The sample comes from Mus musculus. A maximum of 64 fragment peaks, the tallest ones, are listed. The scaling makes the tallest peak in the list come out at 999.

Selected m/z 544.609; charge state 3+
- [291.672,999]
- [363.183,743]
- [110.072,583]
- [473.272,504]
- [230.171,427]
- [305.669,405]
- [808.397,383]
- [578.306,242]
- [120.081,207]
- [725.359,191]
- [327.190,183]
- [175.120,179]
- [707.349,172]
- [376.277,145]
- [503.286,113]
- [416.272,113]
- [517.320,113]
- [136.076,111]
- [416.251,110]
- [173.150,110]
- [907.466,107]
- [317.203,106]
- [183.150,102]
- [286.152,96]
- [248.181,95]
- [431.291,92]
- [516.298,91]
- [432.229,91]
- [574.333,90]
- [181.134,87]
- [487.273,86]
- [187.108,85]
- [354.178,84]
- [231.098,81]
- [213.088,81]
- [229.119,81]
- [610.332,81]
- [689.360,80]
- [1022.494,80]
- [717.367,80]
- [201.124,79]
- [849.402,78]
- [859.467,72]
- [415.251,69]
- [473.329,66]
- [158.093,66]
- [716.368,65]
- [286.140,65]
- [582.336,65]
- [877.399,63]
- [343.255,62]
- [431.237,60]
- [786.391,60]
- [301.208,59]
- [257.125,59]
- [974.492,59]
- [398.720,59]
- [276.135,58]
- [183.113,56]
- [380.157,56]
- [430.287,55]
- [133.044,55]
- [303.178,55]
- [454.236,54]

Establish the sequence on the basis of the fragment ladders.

Precursor (3+) at m/z 544.609: neutral mass 1630.805 Da.

y ladder (C-terminus first), start = water + proton (19.018):
y1 175.120: +156.102 = R
y2 303.178: +128.058 = Q
y3 431.237: +128.059 = Q
y4 578.306: +147.069 = F
y5 707.349: +129.043 = E
y6 808.397: +101.048 = T
y7 907.466: +99.069 = V
y8 1022.494: +115.028 = maybe D
From the last y ion to the whole peptide (MH+): 609.32 = an unresolved gap

The b series goes from the N-terminus, and its starting value is a proton (1.007):
b1 416.251: +415.244 = W with the terminal +229.16
b2 473.272: +57.021 = G
b3 610.332: +137.060 = H
b4 725.359: +115.027 = maybe D

These steps get as far as [+229.1629]-WGH[gap 115.027]VTEFQQR, leaving the gaps open.

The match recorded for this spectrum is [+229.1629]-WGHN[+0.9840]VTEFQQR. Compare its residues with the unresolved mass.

The gap of 115.027 is N[+0.9840], calculated 115.027.
The whole peptide comes to 1630.805 Da, against 1630.805 measured.

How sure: 99%
Peaks accounted for:
imm. H: 110.072
imm. F: 120.081
y1-17: 158.093
y1: 175.120
internal-VT-18: 183.113
internal-VT: 201.124
internal-TE-18: 213.088
whole tag: 230.171
internal-TE: 231.098
internal-QQ: 257.125
internal-FQ: 276.135
y2-17: 286.152
y2: 303.178
b3^2+: 305.669
y5^2+: 354.178
b4^2+: 363.183
b1: 416.251
y3: 431.237
y7^2+: 454.236
b2: 473.272
y4: 578.306
a3: 582.336
b3: 610.332
y5: 707.349
b4: 725.359
y6: 808.397
y7: 907.466
y8: 1022.494